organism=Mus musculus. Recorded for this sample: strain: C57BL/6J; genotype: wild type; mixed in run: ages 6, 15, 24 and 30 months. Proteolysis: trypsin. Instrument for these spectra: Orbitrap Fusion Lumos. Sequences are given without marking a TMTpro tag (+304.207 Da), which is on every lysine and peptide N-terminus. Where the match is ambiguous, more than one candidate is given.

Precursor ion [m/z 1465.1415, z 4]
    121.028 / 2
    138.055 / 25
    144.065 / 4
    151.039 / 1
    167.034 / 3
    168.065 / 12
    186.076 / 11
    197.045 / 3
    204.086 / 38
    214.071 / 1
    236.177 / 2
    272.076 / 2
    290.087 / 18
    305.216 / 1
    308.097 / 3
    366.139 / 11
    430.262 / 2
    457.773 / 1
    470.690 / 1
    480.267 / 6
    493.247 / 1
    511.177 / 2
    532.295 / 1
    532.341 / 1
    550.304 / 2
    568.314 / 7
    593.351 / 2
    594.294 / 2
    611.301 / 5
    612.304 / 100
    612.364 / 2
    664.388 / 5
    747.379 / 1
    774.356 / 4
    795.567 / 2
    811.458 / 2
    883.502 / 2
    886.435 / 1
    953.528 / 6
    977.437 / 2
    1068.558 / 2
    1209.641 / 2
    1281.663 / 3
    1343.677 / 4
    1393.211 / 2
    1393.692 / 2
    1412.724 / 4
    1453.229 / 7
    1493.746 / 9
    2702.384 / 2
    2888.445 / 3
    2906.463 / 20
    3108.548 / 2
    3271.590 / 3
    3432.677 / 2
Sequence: NISEGFSGIPDNVDAAFALPAHR, glycosylated (about 3155 Da of glycan, composition uncertain) (confidence 90%)
Peak annotations:
138.055	HexNAc fragment oxonium
144.065	HexNAc fragment oxonium
168.065	HexNAc-2H2O oxonium
186.076	HexNAc-H2O oxonium
204.086	HexNAc oxonium
305.216	intact tag
366.139	HexHexNAc oxonium
480.267	y4
532.341	b2
593.351	y5
664.388	y6
747.379	y14 2+
811.458	y7
953.528	y9
1068.558	y10
1209.641	b9
1281.663	y12
1453.229	Y1 2+
1493.746	y14
2702.384	Y0
3108.548	Y2